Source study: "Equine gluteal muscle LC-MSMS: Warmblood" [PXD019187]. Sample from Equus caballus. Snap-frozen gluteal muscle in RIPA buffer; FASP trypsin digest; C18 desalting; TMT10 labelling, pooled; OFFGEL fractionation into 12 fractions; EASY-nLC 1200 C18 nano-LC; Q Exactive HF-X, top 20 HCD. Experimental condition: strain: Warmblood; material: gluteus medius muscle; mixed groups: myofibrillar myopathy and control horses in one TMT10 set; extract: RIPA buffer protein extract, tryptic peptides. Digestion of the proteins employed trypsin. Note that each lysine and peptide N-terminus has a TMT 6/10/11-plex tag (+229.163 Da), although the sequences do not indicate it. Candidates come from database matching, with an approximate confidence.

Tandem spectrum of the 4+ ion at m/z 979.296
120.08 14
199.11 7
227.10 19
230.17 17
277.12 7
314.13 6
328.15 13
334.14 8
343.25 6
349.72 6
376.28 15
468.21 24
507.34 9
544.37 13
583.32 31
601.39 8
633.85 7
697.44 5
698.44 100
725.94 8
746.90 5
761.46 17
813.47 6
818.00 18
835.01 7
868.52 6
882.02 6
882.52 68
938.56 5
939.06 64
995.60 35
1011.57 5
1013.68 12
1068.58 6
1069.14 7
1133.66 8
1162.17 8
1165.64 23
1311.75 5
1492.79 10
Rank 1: LLAEKPPNEALELIFEGVPETPGPTDPGPAK (confidence 0.99)
Elemental formula: C171[13C]12H292N37[15N]3O53; Cleavages seen: 21 of 30; Source protein: Myosin light chain kinase 2, skeletal/cardiac muscle (MYLK2, A0A3Q2HGJ6); Location: 467-497; Residues the ladder does not order: L2-K5, P6-E9, P19-E20, P24-T25, P29-A30
Labelled peaks: 376.28 = y1 +K | 544.37 = y3 +PA | 601.39 = y4 +G | 698.44 = y5 +P | 349.72 = y5^2 | 813.47 = y6 +D | 1011.57 = y8 +PT | 1068.58 = y9 +G | 1165.64 = y10 +P | 583.32 = y10^2 | 633.85 = y11^2 +T | 1492.79 = y13 +PE | 746.90 = y13^2 | 343.25 = b1 +L | 1013.68 = b5 | 507.34 = b5^2 | 725.94 = b9^2 | 761.46 = b10^2 +A | 818.00 = b11^2 +L | 882.52 = b12^2 +E | 939.06 = b13^2 +L | 995.60 = b14^2 +I | 1069.14 = b15^2 +F | 1133.66 = b16^2 +E | 1162.17 = b17^2 +G | 199.11 = TP internal | 227.10 = PE internal | 277.12 = FE internal | 314.13 = PTD internal | 328.15 = PET internal | 334.14 = FEG internal | 468.21 = PGPTD internal | 120.08 = imm F | 230.17 = tag ion